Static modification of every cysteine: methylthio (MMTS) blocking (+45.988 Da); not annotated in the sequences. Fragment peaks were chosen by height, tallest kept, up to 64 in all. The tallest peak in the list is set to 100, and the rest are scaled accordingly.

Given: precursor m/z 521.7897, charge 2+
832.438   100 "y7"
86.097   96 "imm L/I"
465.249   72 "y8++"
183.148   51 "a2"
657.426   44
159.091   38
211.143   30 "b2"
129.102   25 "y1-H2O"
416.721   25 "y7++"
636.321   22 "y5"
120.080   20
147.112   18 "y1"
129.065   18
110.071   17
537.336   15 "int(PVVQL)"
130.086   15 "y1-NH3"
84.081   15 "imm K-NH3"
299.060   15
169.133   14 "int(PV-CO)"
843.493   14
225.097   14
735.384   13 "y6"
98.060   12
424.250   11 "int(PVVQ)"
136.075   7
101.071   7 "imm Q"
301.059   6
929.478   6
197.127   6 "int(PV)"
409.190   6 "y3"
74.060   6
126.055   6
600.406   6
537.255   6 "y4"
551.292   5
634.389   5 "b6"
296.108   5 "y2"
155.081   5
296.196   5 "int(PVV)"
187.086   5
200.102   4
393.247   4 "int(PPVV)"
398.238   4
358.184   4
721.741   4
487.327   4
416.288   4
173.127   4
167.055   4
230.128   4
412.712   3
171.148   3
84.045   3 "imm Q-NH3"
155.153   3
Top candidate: IPPVVQLCK
Estimated confidence: 0.90
Molecular formula: C47H83N11O11S2; Precursor error: -6.4 ppm; Intensity explained: 66%; Backbone bonds with an ion: 8 of 8; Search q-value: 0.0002; Observed mass: 1041.565 Da; Order not shown by the fragments: none

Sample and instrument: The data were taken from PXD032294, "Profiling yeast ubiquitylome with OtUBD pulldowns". Organism of origin: Saccharomyces cerevisiae. Sample conditions: material: whole cell lysate, affinity pulldown eluate; medium: YPD; time: mid-exponential phase. Proteins were cut into peptides with trypsin. MS used: Q Exactive.